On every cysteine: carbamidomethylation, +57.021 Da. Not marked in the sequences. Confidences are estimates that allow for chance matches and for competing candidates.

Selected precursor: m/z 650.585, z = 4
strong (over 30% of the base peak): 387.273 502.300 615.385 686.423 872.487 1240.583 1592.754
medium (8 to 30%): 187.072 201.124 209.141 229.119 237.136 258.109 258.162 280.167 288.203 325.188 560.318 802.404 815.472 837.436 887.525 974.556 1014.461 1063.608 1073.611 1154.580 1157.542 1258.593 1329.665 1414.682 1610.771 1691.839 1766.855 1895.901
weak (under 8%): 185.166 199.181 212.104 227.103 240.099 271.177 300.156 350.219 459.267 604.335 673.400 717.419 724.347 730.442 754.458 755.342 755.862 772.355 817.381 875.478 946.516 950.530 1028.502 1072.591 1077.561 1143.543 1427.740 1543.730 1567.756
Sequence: EGALPSLVHMHPEETVGEAIDVLR 0.90
Matched intensity: 53%
Backbone bonds with an ion: 10 of 23
Protein: Cystathionine beta-synthase (cbs, A0ABY3Z5W8)
Taxon: Streptomyces rimosus
Neutral mass: 2598.311 Da
Annotated peaks: 502.300 is y4; 872.487 is y8; 615.385 is y5; 686.423 is y6; 387.273 is y3; 258.109 is b3; 1610.771 is b15-H2O; 209.141 is int VH-CO; 201.124 is int SL; 187.072 is b2; 1154.580 is b11-H2O; 237.136 is int VH; 1766.855 is b17-H2O; 1895.901 is b18-H2O; 229.119 is int ID; 815.472 is y7; 288.203 is y2; 350.219 is int LVH; 1427.740 is y13; 227.103 is int PE; 240.099 is b3-H2O; 271.177 is y2-NH3; 300.156 is int AID

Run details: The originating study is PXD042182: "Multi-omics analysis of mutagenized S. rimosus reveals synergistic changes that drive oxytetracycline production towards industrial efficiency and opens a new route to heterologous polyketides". Biological source: Streptomyces rimosus subsp. rimosus. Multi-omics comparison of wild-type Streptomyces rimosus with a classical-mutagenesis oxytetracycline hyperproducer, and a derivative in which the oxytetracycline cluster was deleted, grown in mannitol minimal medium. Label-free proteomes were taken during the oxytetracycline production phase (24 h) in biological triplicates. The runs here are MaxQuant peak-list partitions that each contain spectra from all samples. Conditions of this sample: material: cells. The digestion used trypsin. Run on Q Exactive HF. Where isotope peaks gave a fragment's charge, it was converted to its singly charged m/z.